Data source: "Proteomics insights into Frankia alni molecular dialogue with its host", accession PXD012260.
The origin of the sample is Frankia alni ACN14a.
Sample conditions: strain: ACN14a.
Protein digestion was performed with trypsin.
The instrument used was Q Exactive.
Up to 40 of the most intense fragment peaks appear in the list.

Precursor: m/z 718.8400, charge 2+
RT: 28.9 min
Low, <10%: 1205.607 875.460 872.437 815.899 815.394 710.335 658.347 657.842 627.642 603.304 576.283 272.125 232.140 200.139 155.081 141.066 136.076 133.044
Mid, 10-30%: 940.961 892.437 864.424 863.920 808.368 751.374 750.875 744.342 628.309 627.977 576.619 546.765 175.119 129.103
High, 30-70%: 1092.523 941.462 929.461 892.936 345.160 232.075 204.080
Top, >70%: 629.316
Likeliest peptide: C(+57.02)ALYGKDPNWGR
Confidence: confident
Mods: carbamidomethylation on C1; Mass error: -0.8 ppm; Share of listed intensity explained: 57%; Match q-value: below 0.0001; Protein match: Arginine biosynthesis bifunctional protein ArgJ (argJ, Q0RFA7); Protein positions: 296-307
Peak assignments: 175.12: y1, 232.14: y2, 629.32: y5, 744.34: y6, 872.44: y7, 929.46: y8, 1092.52: y9, 546.77: y9²⁺, 1205.61: y10, 603.30: y10²⁺, 232.08: b2, 345.16: b3, 808.37: b7, 133.04: a1, 204.08: a2, 136.08: Y immonium